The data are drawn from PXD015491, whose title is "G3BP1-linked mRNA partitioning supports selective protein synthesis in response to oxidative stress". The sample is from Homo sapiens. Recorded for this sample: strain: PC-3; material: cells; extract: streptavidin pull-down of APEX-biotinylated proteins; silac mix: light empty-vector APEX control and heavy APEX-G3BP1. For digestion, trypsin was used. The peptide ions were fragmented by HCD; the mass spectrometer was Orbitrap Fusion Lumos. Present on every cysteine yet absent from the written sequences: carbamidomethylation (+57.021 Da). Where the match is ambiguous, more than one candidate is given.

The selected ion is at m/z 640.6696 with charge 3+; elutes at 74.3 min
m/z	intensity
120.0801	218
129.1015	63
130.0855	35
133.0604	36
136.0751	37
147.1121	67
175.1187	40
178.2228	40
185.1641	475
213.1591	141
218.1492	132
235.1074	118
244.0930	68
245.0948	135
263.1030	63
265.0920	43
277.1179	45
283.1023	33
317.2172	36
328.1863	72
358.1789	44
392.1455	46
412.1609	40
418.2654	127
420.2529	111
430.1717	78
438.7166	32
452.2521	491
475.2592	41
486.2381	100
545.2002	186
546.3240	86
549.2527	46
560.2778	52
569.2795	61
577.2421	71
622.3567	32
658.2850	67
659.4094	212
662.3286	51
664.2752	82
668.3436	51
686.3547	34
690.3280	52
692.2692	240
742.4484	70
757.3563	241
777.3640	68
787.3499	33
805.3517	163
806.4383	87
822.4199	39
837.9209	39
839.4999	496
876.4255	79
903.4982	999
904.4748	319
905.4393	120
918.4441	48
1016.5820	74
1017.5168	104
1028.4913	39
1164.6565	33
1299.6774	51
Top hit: VLDFEH(ox)FLPM(ox)LQTVAK
Match confidence: likely
Precursor neutral mass: 1918.987 Da
Marked peaks:
120.0801 → imm F
129.1015 → y(1)-H2O
130.0855 → y(1)-NH3
147.1121 → y(1)
185.1641 → a(2)
213.1591 → b(2)
218.1492 → y(2)
235.1074 → int. DF-CO
245.0948 → int. PM(ox)
263.1030 → int. DF
265.0920 → int. EH(ox)-H2O
277.1179 → int. FE
283.1023 → int. EH(ox)
317.2172 → y(3)
328.1863 → b(3)
358.1789 → int. LPM(ox)
392.1455 → int. DFE
412.1609 → int. FEH(ox)-H2O
418.2654 → y(4)
420.2529 → y(8)-CH4SO(2+)
430.1717 → int. FEH(ox)
452.2521 → y(8)(2+)
475.2592 → b(4)
486.2381 → int. PM(ox)LQ
545.2002 → int. DFEH(ox)
546.3240 → y(5)
577.2421 → int. FEH(ox)F
659.4094 → y(6)
686.3547 → int. PM(ox)LQTV
742.4484 → y(7)-CH4SO
757.3563 → b(6)
806.4383 → y(7)
839.4999 → y(8)-CH4SO
903.4982 → y(8)
1016.5820 → y(9)
1017.5168 → b(8)
1299.6774 → y(11)-NH3